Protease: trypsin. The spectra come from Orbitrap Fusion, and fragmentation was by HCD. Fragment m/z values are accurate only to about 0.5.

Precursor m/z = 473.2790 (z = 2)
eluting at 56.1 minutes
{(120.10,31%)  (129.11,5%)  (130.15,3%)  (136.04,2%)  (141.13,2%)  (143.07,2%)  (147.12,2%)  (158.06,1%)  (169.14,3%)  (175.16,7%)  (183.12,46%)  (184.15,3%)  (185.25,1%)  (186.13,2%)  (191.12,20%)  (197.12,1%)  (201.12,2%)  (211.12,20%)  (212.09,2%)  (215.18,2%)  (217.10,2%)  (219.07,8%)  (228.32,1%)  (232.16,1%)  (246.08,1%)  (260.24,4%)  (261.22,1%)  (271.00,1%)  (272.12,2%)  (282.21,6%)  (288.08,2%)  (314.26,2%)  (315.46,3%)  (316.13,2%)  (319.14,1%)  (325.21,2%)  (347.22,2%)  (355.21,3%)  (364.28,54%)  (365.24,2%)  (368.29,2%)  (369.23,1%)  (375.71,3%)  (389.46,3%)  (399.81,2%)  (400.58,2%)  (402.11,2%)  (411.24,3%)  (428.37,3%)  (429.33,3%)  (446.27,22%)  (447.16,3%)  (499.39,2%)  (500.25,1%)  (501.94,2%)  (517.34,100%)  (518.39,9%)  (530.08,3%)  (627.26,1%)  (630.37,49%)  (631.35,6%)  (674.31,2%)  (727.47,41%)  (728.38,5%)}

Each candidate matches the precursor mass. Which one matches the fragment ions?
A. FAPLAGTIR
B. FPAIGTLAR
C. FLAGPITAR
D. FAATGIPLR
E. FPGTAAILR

Answer: A

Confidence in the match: secure, 99%
Peak identities:
175.16: y_1
191.12: a_2
219.07: b_2
364.28: y_7++
399.81: y_8++
411.24: b_4-H2O
428.37: y_4-H2O
446.27: y_4
447.16: y_4 iso1
499.39: y_5-H2O
517.34: y_5
518.39: y_5 iso1
630.37: y_6
631.35: y_6 iso1
727.47: y_7
728.38: y_7 iso1